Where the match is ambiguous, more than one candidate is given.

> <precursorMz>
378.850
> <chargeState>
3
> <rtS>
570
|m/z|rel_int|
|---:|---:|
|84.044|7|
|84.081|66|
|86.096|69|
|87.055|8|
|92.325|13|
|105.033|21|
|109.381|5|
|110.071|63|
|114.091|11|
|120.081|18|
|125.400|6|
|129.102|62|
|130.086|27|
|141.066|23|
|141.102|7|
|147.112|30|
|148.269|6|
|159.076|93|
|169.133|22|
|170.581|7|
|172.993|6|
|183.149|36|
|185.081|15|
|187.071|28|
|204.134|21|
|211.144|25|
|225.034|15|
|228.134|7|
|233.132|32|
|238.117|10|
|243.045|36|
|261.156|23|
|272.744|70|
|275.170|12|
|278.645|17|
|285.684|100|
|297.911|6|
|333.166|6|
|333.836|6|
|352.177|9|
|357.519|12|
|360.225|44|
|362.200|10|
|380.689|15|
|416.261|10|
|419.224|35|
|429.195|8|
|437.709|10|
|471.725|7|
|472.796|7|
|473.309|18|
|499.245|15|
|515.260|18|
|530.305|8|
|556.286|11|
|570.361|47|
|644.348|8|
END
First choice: M(ox)INGFHGSAGK (confident, 99%)
Modified residues: oxidation on M1
Monoisotopic mass: 1133.5288 Da
Matched intensity: 42%
Residues whose order the peaks leave open: M1-I2
Ion assignments:
Imm-L/I 86.096
Imm-K-NH3 84.081
Imm-H 110.071
y1-H2O 129.102
y5 419.224
a2 233.132
y1 147.112
y1-NH3 130.086
y2 204.134
Imm-F 120.081
b5-CH4SO 515.260
y6++ 278.645
y8++ 380.689
y3 275.170
precursor-CH4SO+++ 357.519
y6 556.286
y9++ 437.709
y4 362.200
y7++ 352.177
y9-NH3++ 429.195
Imm-N 87.055

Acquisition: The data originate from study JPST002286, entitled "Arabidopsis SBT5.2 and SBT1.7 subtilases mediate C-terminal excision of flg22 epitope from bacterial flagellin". Recorded for this sample: organism: Arabidopsis thaliana; strain: Columbia; material: native 2D gel piece of submerged culture medium; genotype: wild type; medium: B5 liquid medium with 1% sucrose; extract: in-gel Lys-C/trypsin digest. Digestion: trypsin. MS instrument: Q Exactive | fragmentation: HCD.